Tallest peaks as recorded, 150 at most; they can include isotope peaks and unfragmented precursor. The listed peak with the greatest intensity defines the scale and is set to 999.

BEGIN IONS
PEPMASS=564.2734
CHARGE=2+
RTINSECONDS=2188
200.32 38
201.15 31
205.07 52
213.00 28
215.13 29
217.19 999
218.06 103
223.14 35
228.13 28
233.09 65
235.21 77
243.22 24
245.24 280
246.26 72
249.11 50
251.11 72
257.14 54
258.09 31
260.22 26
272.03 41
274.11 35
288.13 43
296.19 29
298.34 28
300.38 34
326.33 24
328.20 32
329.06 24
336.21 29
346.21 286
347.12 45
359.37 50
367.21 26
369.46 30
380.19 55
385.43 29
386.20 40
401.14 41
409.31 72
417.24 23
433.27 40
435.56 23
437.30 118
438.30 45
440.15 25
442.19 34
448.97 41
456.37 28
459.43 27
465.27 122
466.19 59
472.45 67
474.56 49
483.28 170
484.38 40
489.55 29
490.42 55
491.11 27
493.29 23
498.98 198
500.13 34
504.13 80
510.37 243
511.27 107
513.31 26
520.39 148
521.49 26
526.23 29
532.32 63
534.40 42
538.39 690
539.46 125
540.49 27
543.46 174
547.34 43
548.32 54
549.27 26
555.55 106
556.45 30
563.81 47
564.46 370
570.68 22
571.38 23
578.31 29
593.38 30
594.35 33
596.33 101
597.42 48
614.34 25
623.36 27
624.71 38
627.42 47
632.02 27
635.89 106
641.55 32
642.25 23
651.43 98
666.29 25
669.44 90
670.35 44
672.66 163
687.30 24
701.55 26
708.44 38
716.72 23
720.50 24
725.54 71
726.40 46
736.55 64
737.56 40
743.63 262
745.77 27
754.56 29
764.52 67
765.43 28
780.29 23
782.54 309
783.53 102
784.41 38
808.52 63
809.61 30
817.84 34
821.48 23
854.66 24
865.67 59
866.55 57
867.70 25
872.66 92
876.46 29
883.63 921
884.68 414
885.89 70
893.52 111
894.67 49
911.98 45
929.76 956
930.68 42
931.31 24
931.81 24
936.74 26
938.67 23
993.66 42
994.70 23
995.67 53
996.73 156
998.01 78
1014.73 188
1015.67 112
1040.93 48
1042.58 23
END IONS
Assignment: LMTGELHPTE
Probability correct: 99%
Calculated monoisotopic mass: 1126.5329 Da; Mass error: -0.5 ppm; Explained intensity: 34%; Cleavages seen: 5 of 9; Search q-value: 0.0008; Measured neutral mass: 1126.532 Da; Cleavage: one end was not made by the enzyme
Peak assignments: 217.19 -> a(2), 245.24 -> b(2), 346.21 -> y(3) or b(3), 465.27 -> y(4)-H2O, 483.28 -> y(4), 484.38 -> y(4) isotope, 498.98 -> y(9)-H2O++, 532.32 -> b(5), 555.55 -> p-H2O++, 596.33 -> y(5), 597.42 -> y(5) isotope, 725.54 -> y(6), 782.54 -> y(7) or b(7), 883.63 -> y(8), 884.68 -> y(8) isotope, 1014.73 -> y(9), 1015.67 -> y(9) isotope

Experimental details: The sample was taken from Arabidopsis thaliana. Sample details: genotype: DCS4 overexpression (Flag tag); treatment: immunoprecipitation bait DCS4 (Flag tag). Proteins were cut into peptides with trypsin. These are HCD spectra acquired on Orbitrap Fusion. Fragment m/z values are accurate only to about 0.5.